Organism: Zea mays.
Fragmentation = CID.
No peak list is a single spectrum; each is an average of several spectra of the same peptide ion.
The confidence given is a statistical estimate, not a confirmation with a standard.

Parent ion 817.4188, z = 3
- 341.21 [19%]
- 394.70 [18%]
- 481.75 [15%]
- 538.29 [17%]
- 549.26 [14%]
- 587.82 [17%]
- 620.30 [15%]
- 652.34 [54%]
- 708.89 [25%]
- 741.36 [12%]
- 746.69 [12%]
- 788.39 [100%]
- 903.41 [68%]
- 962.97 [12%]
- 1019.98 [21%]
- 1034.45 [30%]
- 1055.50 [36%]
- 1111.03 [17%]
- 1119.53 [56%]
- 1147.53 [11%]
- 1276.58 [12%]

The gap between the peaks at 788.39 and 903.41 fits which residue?
The spacing of 115.02 matches aspartate (D), whose residue mass is 115.03.

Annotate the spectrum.
b3 341.21
y8(2+) 394.70
b9(2+) 481.75
b10(2+) 538.29
y5 549.26
b11(2+) 587.82
y6 620.30
b12(2+) 652.34
b13(2+) 708.89
y21(3+) 746.69
y8 788.39
y9 903.41
y19(2+) 1019.98
y10 1034.45
y20(2+) 1055.50
y21-NH3(2+) 1111.03
y21(2+) 1119.53
y11 1147.53
y12 1276.58

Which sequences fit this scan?
IVQADAVQHLVELMDPAAGMVDK, probability 99%